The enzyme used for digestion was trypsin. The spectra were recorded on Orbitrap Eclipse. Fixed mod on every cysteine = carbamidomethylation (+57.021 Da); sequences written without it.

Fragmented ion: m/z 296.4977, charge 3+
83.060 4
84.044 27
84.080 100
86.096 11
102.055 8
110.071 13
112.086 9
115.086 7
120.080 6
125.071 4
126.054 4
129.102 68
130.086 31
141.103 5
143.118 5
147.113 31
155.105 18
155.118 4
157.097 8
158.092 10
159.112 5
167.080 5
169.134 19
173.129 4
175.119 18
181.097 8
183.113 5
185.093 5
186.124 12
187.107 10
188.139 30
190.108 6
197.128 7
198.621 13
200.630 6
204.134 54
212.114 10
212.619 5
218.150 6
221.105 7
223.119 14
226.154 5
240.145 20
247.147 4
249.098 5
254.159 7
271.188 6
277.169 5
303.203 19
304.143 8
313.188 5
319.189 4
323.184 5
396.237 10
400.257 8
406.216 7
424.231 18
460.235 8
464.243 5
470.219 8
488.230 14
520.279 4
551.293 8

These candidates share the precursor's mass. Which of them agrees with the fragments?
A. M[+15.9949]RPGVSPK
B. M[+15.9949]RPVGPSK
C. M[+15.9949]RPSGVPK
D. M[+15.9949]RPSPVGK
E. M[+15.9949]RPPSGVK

Select D (M[+15.9949]RPSPVGK). Compare the matched b and y ions: 2 for A, 2 for B, 5 for C, 7 for D and 3 for E.

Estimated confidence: 99%
Ion assignments:
mz,ion
84.080,K-17 immonium
129.102,y1-18
204.134,y2
130.086,y1-17
147.113,y1
240.145,b2-64
303.203,y3
424.231,b4-64
488.230,b4
186.124,y2-18
187.107,y2-17
112.086,R-17 immonium
400.257,y4
304.143,b2
470.219,b4-18
460.235,a4
200.630,y4^2